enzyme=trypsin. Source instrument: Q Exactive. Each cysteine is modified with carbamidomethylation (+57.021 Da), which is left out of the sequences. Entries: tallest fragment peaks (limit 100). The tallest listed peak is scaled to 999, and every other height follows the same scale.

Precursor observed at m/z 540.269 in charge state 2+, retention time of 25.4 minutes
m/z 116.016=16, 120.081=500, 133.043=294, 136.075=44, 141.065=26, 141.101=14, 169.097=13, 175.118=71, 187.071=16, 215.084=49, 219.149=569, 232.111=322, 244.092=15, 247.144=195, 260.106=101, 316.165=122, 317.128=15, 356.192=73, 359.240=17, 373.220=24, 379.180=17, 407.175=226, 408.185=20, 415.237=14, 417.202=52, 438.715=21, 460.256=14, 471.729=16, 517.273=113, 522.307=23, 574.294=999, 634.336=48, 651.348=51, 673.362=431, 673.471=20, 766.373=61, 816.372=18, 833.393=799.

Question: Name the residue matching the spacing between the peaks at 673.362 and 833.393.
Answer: A difference of 160.031 is observed; it matches cysteine (C) with carbamidomethylation, residue mass 160.031.

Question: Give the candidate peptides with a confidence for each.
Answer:
1) FVCVGGSPTR: 0.99

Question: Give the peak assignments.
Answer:
- y1, 175.118
- y3, 373.220
- y4, 460.256
- y5, 517.273
- y6, 574.294
- y7, 673.362
- y8, 833.393
- y8++, 417.202
- b2, 247.144
- b3, 407.175
- y3-NH3, 356.192
- y8-NH3, 816.372
- a2, 219.149
- a3, 379.180
- int(VC-CO), 232.111
- int(VC), 260.106
- int(CVG), 317.128
- immonium F, 120.081
- immonium C(cam), 133.043

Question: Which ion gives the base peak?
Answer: The m/z 574.294 peak is y6, meaning the last 6 residues (GGSPTR), charge 1+.

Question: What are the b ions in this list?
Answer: b2 and b3.